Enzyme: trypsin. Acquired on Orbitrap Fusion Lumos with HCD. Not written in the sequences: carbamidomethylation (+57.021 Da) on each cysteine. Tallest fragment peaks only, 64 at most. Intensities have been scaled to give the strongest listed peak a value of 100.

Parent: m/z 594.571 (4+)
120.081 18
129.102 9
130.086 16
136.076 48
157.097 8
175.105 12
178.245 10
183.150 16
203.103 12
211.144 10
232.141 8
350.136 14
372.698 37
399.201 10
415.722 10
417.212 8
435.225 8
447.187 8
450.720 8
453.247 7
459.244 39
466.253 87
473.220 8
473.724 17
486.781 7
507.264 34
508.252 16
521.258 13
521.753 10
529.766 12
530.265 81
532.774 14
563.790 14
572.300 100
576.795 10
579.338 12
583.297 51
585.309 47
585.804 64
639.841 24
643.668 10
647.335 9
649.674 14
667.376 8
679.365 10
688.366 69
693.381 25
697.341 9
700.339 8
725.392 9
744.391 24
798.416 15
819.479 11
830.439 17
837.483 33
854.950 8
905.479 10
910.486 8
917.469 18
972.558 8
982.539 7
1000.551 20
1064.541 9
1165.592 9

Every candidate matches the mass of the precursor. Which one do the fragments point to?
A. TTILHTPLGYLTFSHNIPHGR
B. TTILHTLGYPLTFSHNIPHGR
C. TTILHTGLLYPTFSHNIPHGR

The answer is B.

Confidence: 99%
Identified fragments:
y_2+ +GR: 232.141
y_4+ +PH: 466.253
y_5+ +I: 579.338
y_6+ +N: 693.381
y_7+ +H: 830.439
y_7++: 415.722
y_8+ +S: 917.469
y_8++: 459.244
y_9+ +F: 1064.541
y_9++: 532.774
y_10+ +T: 1165.592
y_10++: 583.297
y_11++ +L: 639.841
y_12++ +P: 688.366
y_14++ +GY: 798.416
y_15++ +L: 854.950
y_16++ +T: 905.479
y_17+++ +H: 649.674
b_2+ +TT: 203.103
b_6+: 667.376
b_8+ +LG: 837.483
b_9+ +Y: 1000.551
y_12-H2O++: 679.365
b_8-H2O+: 819.479
b_9-H2O+: 982.539
a_2+: 175.105
a_9+: 972.558
PL-CO internal: 183.150
PL internal: 211.144
TLGY internal: 435.225
F immonium: 120.081
Y immonium: 136.076